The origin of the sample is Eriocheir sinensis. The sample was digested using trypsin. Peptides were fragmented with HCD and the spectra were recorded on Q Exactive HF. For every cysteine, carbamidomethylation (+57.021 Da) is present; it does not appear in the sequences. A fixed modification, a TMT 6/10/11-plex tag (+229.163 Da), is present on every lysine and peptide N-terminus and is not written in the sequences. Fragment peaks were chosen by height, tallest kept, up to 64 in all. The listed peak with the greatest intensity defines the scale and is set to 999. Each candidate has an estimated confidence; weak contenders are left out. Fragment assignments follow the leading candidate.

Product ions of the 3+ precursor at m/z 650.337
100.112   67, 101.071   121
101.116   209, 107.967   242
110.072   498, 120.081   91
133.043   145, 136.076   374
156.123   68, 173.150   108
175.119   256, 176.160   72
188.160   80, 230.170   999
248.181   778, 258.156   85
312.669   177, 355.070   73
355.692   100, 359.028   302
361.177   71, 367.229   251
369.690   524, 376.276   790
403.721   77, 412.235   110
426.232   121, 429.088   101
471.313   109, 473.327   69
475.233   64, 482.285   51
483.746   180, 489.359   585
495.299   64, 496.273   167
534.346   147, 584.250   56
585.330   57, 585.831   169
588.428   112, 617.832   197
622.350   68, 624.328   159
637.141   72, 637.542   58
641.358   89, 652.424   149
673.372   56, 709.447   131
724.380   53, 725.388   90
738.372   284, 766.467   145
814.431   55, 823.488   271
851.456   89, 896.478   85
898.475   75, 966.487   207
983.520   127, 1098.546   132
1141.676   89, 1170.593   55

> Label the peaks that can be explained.
y1+ at 376.276 | y2+ at 489.359 | y3+ at 652.424 | y4+ at 709.447 | y5+ at 766.467 | y6+ at 823.488 | y7+ at 983.520 | y8+ at 1098.546 | b1+ at 367.229 | b2+ at 496.273 | b3+ at 624.328 | b3++ at 312.669 | b4+ at 738.372 | b4++ at 369.690 | b5+ at 851.456 | b5++ at 426.232 | b6+ at 966.487 | b6++ at 483.746 | b4-NH3++ at 361.177 | b6-NH3++ at 475.233 | immonium Q at 101.071 | immonium H at 110.072 | immonium C(cam) at 133.043 | immonium Y at 136.076 | intact tag at 230.170

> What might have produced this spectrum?
1) HEQNIDCGGGYLK (0.99)

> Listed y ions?
y1, y2, y3, y4, y5, y6, y7 and y8.

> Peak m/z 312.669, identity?
The peak at m/z 312.669 comes from b3++, that is, the first 3 residues (HEQ), charge 2+.

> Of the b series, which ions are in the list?
b1, b2, b3, b4, b5 and b6.